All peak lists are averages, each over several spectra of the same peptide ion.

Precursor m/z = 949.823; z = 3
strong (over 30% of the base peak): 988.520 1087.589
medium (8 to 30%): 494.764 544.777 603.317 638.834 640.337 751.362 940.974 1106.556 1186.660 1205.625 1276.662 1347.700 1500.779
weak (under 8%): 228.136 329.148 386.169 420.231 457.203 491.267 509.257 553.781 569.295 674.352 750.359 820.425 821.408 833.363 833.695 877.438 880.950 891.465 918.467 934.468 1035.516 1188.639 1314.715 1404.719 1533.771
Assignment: KQYQEGSLTAVAAGEQVVPASELAAAMK - secure
Modifications: none
Chemical formula: C123H203N33O42S
Theoretical neutral mass: 2846.4484 Da
Bond coverage: 15 of 27
Fragment ions: 491.267 is y(5); 820.425 is y(8) +SEL; 891.465 is y(9) +A; 988.520 is y(10) +P; 494.764 is y(10)++; 1087.589 is y(11) +V; 1186.660 is y(12) +V; 1314.715 is y(13) +Q; 1500.779 is y(15) +GE; 420.231 is b(3) +KQY; 934.468 is b(8); 1035.516 is b(9) +T; 1106.556 is b(10) +A; 553.781 is b(10)++; 1205.625 is b(11) +V; 603.317 is b(11)++; 1276.662 is b(12) +A; 638.834 is b(12)++; 1347.700 is b(13) +A; 674.352 is b(13)++; 1404.719 is b(14) +G; 1533.771 is b(15) +E; 880.950 is b(17)++ +QV; 509.257 is b(9)-H2O++; 544.777 is b(10)-H2O++; 228.136 is int. QV; 329.148 is int. AAGE; 386.169 is int. AGEQ; 569.295 is int. PASELA

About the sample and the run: Sample source (organism): Escherichia coli. Tandem mass spectra were obtained by HCD.